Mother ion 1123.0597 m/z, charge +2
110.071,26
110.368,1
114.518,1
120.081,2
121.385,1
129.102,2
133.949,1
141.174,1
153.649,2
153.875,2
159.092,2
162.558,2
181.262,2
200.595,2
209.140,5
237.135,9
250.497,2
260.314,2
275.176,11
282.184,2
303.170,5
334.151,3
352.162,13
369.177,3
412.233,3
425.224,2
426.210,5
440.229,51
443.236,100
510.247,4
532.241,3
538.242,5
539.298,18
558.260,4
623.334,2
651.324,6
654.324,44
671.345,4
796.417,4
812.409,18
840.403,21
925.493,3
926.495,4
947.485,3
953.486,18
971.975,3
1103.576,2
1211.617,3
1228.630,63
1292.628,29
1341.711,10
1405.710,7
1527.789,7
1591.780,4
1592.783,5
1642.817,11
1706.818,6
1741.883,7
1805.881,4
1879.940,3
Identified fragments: 443.24 (y4); 558.26 (y5); 671.35 (y6); 947.49 (y8); 1292.63 (y11); 1405.71 (y12); 1591.78 (y13); 1706.82 (y14); 1805.88 (y15); 971.98 (y16^2); 303.17 (b2); 440.23 (b3); 539.30 (b4); 654.32 (b5); 840.40 (b6); 953.49 (b7); 425.22 (y4-18); 426.21 (y4-17); 1228.63 (y11-64); 1341.71 (y12-64); 1527.79 (y13-64); 1642.82 (y14-64); 1741.88 (y15-64); 275.18 (a2); 412.23 (a3); 812.41 (a6); 925.49 (a7); 209.14 (HV-28 internal); 237.14 (HV internal); 352.16 (HVD internal); 538.24 (HVDW internal); 110.07 (imm(H)); 159.09 (imm(W)); 1592.78 (y13+i)
Best hit: (+26.02)-LYHVDWIPTM(+15.99)YLIDPNGR - probable
Error: +0.5 ppm
Bonds covered: 10 of 17
Order not shown by the fragments: L1-Y2, P8-M10, Y11-L12, P15-R18

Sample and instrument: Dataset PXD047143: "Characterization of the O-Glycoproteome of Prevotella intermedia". The sample derives from Prevotella intermedia ATCC 25611 = DSM 20706. Sample details: strain: ATCC 25611. Proteins were proteolysed with trypsin. Recorded on Orbitrap Fusion Lumos.